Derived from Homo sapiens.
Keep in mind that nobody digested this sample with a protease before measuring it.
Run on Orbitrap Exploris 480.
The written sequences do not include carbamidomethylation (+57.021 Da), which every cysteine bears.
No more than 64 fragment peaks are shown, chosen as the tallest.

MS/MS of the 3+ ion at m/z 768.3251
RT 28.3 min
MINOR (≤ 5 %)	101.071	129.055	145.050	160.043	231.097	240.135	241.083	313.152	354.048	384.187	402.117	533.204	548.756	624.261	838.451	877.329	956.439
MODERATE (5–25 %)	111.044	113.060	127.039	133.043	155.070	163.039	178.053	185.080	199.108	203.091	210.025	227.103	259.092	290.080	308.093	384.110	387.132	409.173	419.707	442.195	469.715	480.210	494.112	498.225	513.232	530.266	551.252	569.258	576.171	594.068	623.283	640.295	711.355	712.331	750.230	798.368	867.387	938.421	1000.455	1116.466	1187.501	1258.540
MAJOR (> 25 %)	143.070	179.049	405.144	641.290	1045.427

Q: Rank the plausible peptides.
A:
  EEPAAAAASSACAAPSQEAQPEC, confident, 99%

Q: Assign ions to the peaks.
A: y1 (179.049), y2 (308.093), y3 (405.144), y4 (533.204), y9 (1045.427), b2 (259.092), b5 (498.225), b6 (569.258), b7 (640.295), b9 (798.368), b11 (956.439), b12 (1116.466), b13 (1187.501), b14 (1258.540), y2-H2O (290.080), y3-H2O (387.132), b2-H2O (241.083), b4-H2O (409.173), b5-H2O (480.210), b6-H2O (551.252), b10-H2O (867.387), b11-H2O (938.421), a2 (231.097), int. EP-CO (199.108), int. EP (227.103), int. PAA (240.135), int. PSQ (313.152), int. APSQ (384.187), int. PSQE (442.195), int. PSQEA (513.232), int. PSQEAQ (641.290), imm Q (101.071), imm C(cam) (133.043)

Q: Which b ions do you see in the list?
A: b2, b5, b6, b7, b9, b11, b12, b13 and b14.

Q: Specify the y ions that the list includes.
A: y1, y2, y3, y4 and y9.

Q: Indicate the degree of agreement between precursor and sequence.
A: m/z (calc) = 768.3232; error = +2.5 ppm.